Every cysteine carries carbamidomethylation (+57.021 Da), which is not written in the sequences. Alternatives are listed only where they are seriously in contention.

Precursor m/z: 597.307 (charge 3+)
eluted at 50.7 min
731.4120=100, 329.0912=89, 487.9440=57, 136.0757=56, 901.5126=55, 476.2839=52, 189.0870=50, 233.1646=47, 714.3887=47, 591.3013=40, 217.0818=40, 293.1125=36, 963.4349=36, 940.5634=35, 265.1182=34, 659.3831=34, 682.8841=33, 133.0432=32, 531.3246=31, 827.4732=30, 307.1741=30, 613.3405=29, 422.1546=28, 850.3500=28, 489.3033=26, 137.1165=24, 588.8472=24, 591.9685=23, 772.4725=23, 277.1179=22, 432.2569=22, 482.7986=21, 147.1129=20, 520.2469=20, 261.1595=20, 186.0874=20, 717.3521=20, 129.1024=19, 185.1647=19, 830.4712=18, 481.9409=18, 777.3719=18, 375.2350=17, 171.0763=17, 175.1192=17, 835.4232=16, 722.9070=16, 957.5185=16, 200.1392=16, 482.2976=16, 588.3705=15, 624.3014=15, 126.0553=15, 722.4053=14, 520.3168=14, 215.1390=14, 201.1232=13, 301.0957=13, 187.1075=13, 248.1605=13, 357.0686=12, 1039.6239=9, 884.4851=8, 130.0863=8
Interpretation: (pyro)-QGCPSTHVLLTHTISR
Confidence: 99%
Mods: cyclisation to pyroglutamate on the N-terminus
Molecular formula: C76H124N24O24S
Theoretical neutral mass: 1788.8941 Da
Bonds covered: 11 of 15
Precursor neutral mass: 1788.899 Da
Residues the ladder does not order: Q1-C3, S5-T6, I14-S15
Assignments:
- C(cam) immonium, 133.0432
- y1, 175.1192
- a3, 301.0957
- y5^2+, 307.1741
- b3, 329.0912
- y3, 375.2350
- y4, 476.2839
- y13^3+, 487.9440
- y9^2+, 520.3168
- y10^2+, 588.8472
- precursor-H2O^3+, 591.3013
- y5, 613.3405
- y12^2+, 682.8841
- y6, 714.3887
- y13-H2O^2+, 722.4053
- y13-H2O^2+ isotope, 722.9070
- y13^2+, 731.4120
- y7, 827.4732
- b8, 850.3500
- y8, 940.5634
- b9, 963.4349
- y9, 1039.6239

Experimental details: This sample is of Homo sapiens origin. Conditions of this sample: strain: A549; material: cells; treatment: TNF-alpha; extract: FLAG-TNF receptor complex pull-down, in-gel digestion; method: SILAC labelling; fraction: 7. For these spectra the fragmentation method was HCD.